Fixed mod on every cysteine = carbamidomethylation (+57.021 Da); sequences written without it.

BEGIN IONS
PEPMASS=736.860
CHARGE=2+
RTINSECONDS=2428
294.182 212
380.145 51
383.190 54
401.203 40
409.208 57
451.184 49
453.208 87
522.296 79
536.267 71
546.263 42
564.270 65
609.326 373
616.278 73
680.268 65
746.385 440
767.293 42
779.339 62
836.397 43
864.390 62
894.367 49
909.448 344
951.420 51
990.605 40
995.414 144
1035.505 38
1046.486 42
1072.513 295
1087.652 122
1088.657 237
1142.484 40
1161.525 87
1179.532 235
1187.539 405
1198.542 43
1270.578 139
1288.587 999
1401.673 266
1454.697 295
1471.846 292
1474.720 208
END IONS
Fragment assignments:
294.182  y2
380.145  TDY internal
383.190  b4-H2O
401.203  b4
409.208  y3
453.208  HSLD internal
522.296  y4
546.263  b5-H2O
564.270  b5
609.326  y5
746.385  y6
836.397  a7
864.390  b7
909.448  y7
951.420  b8
1072.513  y8
1161.525  b10-H2O
1179.532  b10
1187.539  y9
1270.578  y10-H2O
1288.587  y10
1401.673  y11
Best match: ALTDYYHSLDFK (prob. 99%)
PTMs: none
Formula: C69H97N15O21
Bond coverage: 10 of 11

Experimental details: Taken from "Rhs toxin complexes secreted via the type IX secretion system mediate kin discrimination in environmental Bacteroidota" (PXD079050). The origin of the sample is Chryseobacterium nematophagum. Sample conditions: material: culture supernatant (secreted proteins); time: overnight culture; extract: TCA precipitation. The protein sample was treated with trypsin for digestion. The spectra were recorded on timsTOF HT.